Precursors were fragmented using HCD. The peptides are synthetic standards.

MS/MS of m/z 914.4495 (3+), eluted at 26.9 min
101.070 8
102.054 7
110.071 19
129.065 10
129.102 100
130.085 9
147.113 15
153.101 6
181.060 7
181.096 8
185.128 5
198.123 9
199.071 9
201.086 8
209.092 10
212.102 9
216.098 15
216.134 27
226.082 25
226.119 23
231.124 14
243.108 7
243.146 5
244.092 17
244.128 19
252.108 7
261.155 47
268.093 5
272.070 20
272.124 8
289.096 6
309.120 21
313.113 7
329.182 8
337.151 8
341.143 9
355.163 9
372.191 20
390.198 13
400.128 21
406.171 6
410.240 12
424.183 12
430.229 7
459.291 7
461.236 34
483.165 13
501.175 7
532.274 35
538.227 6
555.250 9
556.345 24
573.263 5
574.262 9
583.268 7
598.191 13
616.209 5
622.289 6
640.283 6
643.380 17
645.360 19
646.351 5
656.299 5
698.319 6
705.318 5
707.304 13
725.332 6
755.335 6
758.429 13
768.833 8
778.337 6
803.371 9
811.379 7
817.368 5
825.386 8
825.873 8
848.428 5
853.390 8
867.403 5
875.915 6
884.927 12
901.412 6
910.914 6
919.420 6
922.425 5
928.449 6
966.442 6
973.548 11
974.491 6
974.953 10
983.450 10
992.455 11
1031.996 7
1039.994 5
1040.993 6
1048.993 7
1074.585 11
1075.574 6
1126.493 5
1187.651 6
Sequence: ENSKNEESKHNQELTSQLLAAENK, almost certain
Chemical formula: C112H185N35O45 | Mass error: +0.1 ppm | Measured neutral mass: 2740.327 Da | Stretches of unproven order: E1-N2, S3-N5, E6-K9, H10-E13, S16-Q17
Assigned peaks: 129.102 [y1-H2O], 261.155 [y2], 532.274 [y5], 461.236 [y4], 226.082 [b2-H2O], 372.191 [y3-H2O], 110.071 [imm(H)], 645.360 [y6], 244.128 [y2-NH3], 244.092 [b2], 216.098 [a2], 147.113 [y1], 231.124 [y4 2+], 390.198 [y3], 758.429 [y7], 973.548 [y9], 1074.585 [y10], 992.455 [b17 2+], 983.450 [b17-H2O 2+], 555.250 [b5-H2O], 130.085 [y1-NH3], 101.070 [imm(Q)], 272.124 [internal AAE], 768.833 [b13-H2O 2+], 329.182 [internal SQL], 825.873 [b14-NH3 2+], 825.386 [b14-H2O 2+], 1048.993 [b18 2+], 430.229 [internal LTSQ], 313.113 [b3-H2O], 102.054 [a1], 583.268 [b10-H2O 2+], 640.283 [b11-H2O 2+], 1187.651 [y11], 919.420 [b16-H2O 2+], 875.915 [b15-H2O 2+], 1039.994 [b18-H2O 2+], 243.146 [y2-H2O], 573.263 [b5], 848.428 [y15 2+]